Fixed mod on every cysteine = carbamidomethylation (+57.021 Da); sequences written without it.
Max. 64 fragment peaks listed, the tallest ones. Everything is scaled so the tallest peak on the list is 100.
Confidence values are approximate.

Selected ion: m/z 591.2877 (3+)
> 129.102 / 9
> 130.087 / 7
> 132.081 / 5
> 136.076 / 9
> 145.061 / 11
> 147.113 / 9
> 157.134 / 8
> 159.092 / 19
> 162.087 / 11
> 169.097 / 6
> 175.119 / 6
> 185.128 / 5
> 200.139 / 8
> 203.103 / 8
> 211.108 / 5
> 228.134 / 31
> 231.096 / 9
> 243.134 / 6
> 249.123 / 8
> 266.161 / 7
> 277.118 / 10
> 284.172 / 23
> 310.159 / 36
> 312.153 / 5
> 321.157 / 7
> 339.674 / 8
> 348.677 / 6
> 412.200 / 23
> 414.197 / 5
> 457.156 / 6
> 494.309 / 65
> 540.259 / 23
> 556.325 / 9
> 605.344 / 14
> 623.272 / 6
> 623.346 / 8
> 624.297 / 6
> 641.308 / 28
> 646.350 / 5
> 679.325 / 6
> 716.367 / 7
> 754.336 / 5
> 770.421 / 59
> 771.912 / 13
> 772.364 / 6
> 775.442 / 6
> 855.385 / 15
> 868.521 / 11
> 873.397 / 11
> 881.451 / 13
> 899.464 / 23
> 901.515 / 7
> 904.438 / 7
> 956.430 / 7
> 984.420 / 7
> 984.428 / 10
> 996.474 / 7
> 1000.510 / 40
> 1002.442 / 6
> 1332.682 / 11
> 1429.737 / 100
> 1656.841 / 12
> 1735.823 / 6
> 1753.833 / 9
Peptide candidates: no peptide assigned
Precursor neutral mass: 1770.841 Da

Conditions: Sampled organism(s): Arabidopsis thaliana. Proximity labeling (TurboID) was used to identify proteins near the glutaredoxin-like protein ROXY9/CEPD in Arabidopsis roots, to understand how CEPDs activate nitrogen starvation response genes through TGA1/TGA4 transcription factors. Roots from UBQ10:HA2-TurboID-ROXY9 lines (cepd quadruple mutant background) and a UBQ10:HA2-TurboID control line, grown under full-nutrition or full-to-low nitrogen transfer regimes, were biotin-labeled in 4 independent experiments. Sample conditions: strain: Col-0; material: root; treatment: biotin 150 µM, 1 h; extract: streptavidin pull-down of biotinylated proteins. The protein sample was treated with trypsin for digestion. Note that the instrument was Q Exactive HF. These are deconvoluted peaks, so an ion of higher charge, the precursor included, can appear at its 1+ m/z.